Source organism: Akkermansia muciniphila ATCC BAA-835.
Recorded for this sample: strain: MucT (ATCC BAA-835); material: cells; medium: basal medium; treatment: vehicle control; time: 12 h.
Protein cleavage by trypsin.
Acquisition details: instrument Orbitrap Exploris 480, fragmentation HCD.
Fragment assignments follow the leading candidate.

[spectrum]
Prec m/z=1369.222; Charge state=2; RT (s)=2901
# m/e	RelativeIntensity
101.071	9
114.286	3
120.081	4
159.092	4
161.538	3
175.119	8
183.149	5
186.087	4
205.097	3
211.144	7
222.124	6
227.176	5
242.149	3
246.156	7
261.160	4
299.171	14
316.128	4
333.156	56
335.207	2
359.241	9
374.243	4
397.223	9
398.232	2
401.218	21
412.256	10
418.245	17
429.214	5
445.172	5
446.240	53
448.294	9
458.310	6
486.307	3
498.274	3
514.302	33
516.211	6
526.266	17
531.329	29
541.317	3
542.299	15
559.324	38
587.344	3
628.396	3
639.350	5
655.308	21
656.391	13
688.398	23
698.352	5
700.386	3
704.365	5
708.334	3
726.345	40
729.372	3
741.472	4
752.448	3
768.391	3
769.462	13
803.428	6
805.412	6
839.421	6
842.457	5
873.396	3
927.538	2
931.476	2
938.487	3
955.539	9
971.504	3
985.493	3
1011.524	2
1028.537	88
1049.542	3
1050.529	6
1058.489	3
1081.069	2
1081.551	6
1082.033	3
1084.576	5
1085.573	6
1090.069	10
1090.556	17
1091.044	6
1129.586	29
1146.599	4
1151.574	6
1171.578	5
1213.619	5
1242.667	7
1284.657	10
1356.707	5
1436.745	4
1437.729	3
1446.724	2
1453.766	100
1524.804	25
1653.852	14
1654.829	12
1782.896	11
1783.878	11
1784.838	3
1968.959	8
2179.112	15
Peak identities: 175.119 -> y1; 246.156 -> y2; 359.241 -> y3; 458.310 -> y4; 688.398 -> y6; 803.428 -> y7; 931.476 -> y8; 1028.537 -> y9; 1129.586 -> y10; 1242.667 -> y11; 1356.707 -> y12; 1453.766 -> y13; 1524.804 -> y14; 1653.852 -> y15; 1782.896 -> y16; 1968.959 -> y17; 2179.112 -> y19; 1146.599 -> y20(2+); 205.097 -> b2; 333.156 -> b3; 446.240 -> b4; 559.324 -> b5; 769.462 -> b7; 955.539 -> b8; 1084.576 -> b9; 1213.619 -> b10; 1284.657 -> b11; 1436.745 -> y13-NH3; 1081.551 -> y19-NH3(2+); 316.128 -> b3-NH3; 429.214 -> b4-NH3; 541.317 -> b5-H2O; 542.299 -> b5-NH3; 639.350 -> b6-NH3; 418.245 -> a4; 531.329 -> a5; 183.149 -> int(LP-CO); 186.087 -> int(GQ); 211.144 -> int(LP); 227.176 -> int(LL); 242.149 -> int(QL); 299.171 -> int(GQL); 397.223 -> int(PIW); 412.256 -> int(GQLL); 445.172 -> int(WEE); 516.211 -> int(WEEA); 526.266 -> int(PIWE); 655.308 -> int(PIWEE); 726.345 -> int(PIWEEA); 101.071 -> imm(Q); 120.081 -> imm(F); 159.092 -> imm(W); 1085.573 -> b9+i
First choice: FGQLLPIWEEAPNLTPQDTEVLAR, probability 0.99
Share of listed intensity explained: 75%; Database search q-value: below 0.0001; Protein: Twitching motility protein (Amuc_0165, B2ULW5); Location: 37-60; Order taken from the database: F1-G2, P6-I7, T19-E20